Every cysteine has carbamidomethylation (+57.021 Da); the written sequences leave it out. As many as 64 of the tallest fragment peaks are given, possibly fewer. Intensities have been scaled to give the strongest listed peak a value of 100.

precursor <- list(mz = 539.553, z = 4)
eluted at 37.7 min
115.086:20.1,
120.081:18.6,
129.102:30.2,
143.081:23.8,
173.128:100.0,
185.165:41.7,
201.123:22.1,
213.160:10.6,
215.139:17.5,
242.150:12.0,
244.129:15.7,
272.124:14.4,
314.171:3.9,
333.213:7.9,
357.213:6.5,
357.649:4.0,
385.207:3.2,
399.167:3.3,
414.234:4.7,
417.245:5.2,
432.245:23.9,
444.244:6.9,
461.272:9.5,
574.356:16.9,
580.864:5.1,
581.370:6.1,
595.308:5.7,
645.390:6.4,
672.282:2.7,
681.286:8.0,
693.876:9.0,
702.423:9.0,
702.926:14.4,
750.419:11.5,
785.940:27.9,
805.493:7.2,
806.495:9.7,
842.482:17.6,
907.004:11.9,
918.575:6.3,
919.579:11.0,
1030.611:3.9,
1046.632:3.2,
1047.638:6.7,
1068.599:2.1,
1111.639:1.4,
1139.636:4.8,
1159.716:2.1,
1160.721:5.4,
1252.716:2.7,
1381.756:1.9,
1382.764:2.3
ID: TVAAELAIFRVFNKYPTSK - 90%
Mods: none; Calculated monoisotopic mass: 2154.1837 Da; From protein: Activating signal cointegrator 1 complex subunit 3 (ASCC3, Q8N3C0); Organism: Homo sapiens; Residues whose order the peaks leave open: T1-V2, F9-K14, P16-K19
Matched peaks: 115.086 (int(AA-CO)); 120.081 (Imm-F); 129.102 (y1-H2O); 143.081 (int(AA)); 173.128 (a2); 201.123 (b2); 242.150 (int(VAA)); 272.124 (int(AAE)); 314.171 (int(AEL)); 385.207 (int(AAEL)); 414.234 (y4-H2O); 432.245 (y4); 595.308 (y5); 693.876 (y11++); 750.419 (y12++); 785.940 (y13++); 842.482 (y14++); 907.004 (y15++)

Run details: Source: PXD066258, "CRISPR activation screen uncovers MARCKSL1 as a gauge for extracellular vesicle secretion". Organism: Homo sapiens. Proteolytic enzyme: trypsin. Fragment ions were generated by HCD.